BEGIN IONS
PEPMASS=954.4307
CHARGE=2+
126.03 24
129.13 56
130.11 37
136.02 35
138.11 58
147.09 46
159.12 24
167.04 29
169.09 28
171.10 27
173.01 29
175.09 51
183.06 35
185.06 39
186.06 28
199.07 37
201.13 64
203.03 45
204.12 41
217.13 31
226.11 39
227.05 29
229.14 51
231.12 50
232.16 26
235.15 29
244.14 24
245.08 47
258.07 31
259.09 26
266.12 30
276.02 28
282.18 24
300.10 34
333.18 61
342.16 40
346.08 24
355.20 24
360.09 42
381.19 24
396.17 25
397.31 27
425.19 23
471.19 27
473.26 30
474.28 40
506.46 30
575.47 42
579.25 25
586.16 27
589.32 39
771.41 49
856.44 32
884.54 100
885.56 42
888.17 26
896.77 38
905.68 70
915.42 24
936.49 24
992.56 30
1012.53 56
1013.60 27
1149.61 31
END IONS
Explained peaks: 175.09: y1 +R, 474.28: y4 +ELG, 589.32: y5 +D, 229.14: b2 +EV, 300.10: b3 +A, 771.41: y7-H3PO4, 884.54: y8-H3PO4, 1012.53: y9-H3PO4, 1149.61: y10-H3PO4, 575.47: y10-H3PO4++, 282.18: b3-H2O, 201.13: a2, 905.68: p-H3PO4++, 885.56: y8-H3PO4 iso1, 1013.60: y9-H3PO4 iso1
Peptide matches:
#1 EVAMDDHKLS[Phospho]LDELGR - almost certain, 99%
Formula: C76H127N22O31PS
Monoisotopic mass: 1906.8496 Da
Cleavages seen: 5 of 15
From protein: Sodium/potassium-transporting ATPase subunit alpha-2 (Atp1a2, Q6PIE5)
Species: Mus musculus
Observed mass: 1906.847 Da

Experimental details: The sample material stems from Mus musculus. Instrument of acquisition: Orbitrap Fusion Lumos. Low-resolution MS/MS; allow 0.5 m/z on fragment masses.